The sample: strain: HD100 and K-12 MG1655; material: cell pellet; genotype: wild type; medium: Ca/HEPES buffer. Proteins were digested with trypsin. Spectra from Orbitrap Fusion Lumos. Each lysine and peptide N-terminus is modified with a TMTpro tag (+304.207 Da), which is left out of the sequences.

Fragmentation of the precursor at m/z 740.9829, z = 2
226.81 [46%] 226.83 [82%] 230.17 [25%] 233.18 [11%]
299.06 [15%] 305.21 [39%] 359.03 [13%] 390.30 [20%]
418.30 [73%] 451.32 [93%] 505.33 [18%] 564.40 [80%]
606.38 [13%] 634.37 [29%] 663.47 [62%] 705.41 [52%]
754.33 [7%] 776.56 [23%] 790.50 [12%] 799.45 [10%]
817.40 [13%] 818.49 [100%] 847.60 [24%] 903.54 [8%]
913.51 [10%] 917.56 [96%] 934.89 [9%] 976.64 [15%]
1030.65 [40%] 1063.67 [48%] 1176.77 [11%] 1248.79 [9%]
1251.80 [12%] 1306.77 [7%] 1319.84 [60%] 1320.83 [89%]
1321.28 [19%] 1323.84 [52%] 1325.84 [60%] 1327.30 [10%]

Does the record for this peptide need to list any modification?
None.

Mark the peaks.
451.32 [y1], 564.40 [y2], 663.47 [y3], 776.56 [y4], 847.60 [y5], 976.64 [y6], 1063.67 [y7], 418.30 [b1], 505.33 [b2], 634.37 [b3], 705.41 [b4], 818.49 [b5], 917.56 [b6], 1030.65 [b7], 390.30 [a1], 606.38 [a3], 790.50 [a5], 305.21 [whole tag]

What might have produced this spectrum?
ISEALVLK (very strong, 99%)

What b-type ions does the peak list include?
b1, b2, b3, b4, b5, b6 and b7.